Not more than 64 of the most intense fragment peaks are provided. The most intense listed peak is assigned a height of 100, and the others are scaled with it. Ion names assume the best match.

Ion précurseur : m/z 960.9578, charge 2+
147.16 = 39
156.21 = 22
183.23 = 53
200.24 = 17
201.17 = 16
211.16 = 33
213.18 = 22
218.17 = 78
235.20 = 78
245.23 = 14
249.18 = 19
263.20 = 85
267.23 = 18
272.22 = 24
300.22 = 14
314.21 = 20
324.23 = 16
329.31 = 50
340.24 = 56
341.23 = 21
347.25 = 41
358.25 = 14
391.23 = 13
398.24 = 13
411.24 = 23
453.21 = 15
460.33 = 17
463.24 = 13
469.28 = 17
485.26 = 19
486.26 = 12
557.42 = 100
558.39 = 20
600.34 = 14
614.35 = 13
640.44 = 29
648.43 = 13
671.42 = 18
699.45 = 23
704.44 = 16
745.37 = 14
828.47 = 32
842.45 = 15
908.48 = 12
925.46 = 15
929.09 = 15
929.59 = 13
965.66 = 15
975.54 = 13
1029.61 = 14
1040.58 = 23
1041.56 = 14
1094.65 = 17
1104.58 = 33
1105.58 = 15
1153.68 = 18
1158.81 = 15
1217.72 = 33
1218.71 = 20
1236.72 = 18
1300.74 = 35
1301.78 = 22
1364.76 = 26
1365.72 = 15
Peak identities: 147.16 y1; 200.24 y2-H2O; 218.17 y2; 235.20 a2; 245.23 b2-H2O; 263.20 b2; 347.25 y3; 358.25 b3-H2O; 460.33 y4; 557.42 y5; 558.39 y5 iso1; 671.42 a6; 699.45 b6; 704.44 y6; 828.47 b7; 929.59 y8-NH3; 975.54 b8; 1104.58 b9; 1105.58 b9 iso1; 1217.72 b10; 1218.71 b10 iso1; 1364.76 b11; 1365.72 b11 iso1
Sequence: VYIGEHEM(ox)EIM(ox)PLEAK, 99%
Modified residues: oxidation on M8 and oxidation on M11; Formula: C84H133N19O28S2; Theoretical neutral mass: 1919.9009 Da; Error: +0.1 ppm; Bonds covered: 11 of 15; Taxon: Apis mellifera; Order taken from the database: V1-Y2, I3-H6

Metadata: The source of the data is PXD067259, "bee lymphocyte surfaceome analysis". The sample is from Apis mellifera. Conditions of this sample: material: hemocytes; extract: cell-surface tryptic shaving peptides. Peptides were generated by digestion with trypsin. Setup: Orbitrap Exploris 240, HCD. Expect fragment mass errors of up to 0.5 m/z.